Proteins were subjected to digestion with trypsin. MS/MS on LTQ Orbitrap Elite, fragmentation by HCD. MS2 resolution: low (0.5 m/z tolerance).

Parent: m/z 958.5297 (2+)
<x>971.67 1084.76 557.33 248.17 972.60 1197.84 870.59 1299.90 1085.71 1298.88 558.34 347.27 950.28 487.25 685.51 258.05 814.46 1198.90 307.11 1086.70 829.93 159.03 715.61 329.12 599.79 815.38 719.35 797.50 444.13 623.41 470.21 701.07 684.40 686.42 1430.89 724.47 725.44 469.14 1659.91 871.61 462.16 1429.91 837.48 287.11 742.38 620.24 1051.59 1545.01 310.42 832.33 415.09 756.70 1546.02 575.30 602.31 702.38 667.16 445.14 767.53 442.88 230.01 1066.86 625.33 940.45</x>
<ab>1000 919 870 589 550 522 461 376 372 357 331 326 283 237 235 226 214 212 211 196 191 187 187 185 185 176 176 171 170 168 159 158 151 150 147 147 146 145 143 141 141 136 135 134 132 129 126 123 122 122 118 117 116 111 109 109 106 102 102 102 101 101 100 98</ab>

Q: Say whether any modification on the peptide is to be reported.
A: No, none to report.

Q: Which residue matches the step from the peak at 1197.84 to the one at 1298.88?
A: The residue mass of threonine (T) is 101.05, which matches the gap of 101.04.

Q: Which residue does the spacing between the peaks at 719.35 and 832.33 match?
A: A gap of 112.98 fits leucine or isoleucine (L/I), residue mass 113.08.

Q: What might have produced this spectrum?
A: SAVNDMTLITGQKPIVTK
ID confidence: 99%
Runners-up: none in contention

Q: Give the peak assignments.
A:
- 248.17: y2
- 347.27: y3
- 557.33: y5
- 685.51: y6
- 870.59: y8
- 971.67: y9
- 1084.76: y10
- 1197.84: y11
- 1298.88: y12
- 1429.91: y13
- 715.61: y13 2+
- 1545.01: y14
- 829.93: y15 2+
- 159.03: b2
- 258.05: b3
- 487.25: b5
- 719.35: b7
- 832.33: b8
- 469.14: b5-H2O
- 470.21: b5-NH3
- 702.38: b7-NH3
- 814.46: b8-H2O
- 558.34: y5 isotope
- 871.61: y8 isotope
- 972.60: y9 isotope
- 1085.71: y10 isotope
- 1198.90: y11 isotope
- 1430.89: y13 isotope
- 1546.02: y14 isotope

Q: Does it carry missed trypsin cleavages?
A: Zero missed sites.

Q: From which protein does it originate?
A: Large ribosomal subunit protein uL5 (rplE, B8I7Z1, Ruminiclostridium cellulolyticum), residues 52 to 69.